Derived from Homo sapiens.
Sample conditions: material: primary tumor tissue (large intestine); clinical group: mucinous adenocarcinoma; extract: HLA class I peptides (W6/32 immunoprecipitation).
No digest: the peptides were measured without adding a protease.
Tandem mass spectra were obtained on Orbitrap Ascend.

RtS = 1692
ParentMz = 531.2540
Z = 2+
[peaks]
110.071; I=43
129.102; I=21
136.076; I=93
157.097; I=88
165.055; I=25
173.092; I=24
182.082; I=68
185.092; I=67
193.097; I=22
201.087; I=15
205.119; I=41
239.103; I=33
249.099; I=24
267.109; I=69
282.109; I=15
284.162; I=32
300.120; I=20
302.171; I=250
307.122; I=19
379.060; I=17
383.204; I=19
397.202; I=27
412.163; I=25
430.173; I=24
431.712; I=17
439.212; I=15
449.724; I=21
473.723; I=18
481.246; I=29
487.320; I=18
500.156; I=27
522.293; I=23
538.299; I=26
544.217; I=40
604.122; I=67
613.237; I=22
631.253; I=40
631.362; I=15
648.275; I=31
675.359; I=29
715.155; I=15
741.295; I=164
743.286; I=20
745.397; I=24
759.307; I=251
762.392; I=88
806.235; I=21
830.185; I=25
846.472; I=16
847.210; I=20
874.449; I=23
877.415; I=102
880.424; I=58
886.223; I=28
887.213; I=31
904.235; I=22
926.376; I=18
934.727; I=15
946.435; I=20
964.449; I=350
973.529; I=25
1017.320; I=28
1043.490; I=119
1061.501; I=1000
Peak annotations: y1 +Y 182.082 | y4 +RLS 538.299 | y5 +H 675.359 | y6 +S 762.392 | y7 +D 877.415 | y7++ 439.212 | y8 +S 964.449 | b2 +PS 185.092 | b3 +D 300.120 | b7++ 397.202 | b8 +S 880.424 | y8-H2O 946.435 | y8-H2O++ 473.723 | b3-H2O 282.109 | b8-H2O++ 431.712 | a2 157.097 | parent 1061.501 | immonium H 110.071 | immonium Y 136.076
Sequence: PSDSHRLSY
Confidence: confident
Mods: none | Formula: C45H68N14O16 | Error: -0.3 ppm | Bonds covered: 7 of 8 | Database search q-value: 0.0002 | Protein match: Neuropeptide Y receptor type 1 (NPY1R, P25929) | Protein positions: 203-211 | Organism: Homo sapiens
Looks chimeric with: HEYNSQPSV/2 at m/z 530.74, with y2 205.119 | b2 267.109 | y3 302.171 | b3 430.173 | b4 544.217 | b6 759.307